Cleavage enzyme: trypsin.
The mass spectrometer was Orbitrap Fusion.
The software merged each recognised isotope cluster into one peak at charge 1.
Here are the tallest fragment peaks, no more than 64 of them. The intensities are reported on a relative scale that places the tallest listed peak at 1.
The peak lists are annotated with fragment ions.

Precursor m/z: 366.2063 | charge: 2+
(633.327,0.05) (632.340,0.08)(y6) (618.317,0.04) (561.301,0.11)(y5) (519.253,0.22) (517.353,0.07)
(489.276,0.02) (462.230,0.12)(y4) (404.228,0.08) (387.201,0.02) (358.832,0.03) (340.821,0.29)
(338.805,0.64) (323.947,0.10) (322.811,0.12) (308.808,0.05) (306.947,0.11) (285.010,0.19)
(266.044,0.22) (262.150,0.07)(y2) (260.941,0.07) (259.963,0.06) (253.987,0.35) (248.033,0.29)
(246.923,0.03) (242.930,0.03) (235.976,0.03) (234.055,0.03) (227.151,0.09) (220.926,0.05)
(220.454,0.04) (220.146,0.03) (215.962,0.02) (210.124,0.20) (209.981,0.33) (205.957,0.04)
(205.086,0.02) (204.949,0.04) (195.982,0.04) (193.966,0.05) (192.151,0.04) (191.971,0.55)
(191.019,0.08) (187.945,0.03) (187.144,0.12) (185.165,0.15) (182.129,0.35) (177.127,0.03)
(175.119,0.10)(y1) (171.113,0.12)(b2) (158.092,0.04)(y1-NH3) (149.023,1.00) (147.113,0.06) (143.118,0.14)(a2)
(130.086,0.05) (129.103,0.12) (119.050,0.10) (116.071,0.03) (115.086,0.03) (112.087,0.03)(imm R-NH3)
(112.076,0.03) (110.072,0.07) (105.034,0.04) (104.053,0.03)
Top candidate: VAVAESR (high, 90%)
Modifications: none
Calculated mass: 730.3974 Da
Error: +0.9 ppm
Explained intensity: 10%
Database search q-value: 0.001
Measured neutral mass: 730.398 Da
Residues whose order the peaks leave open: A4-E5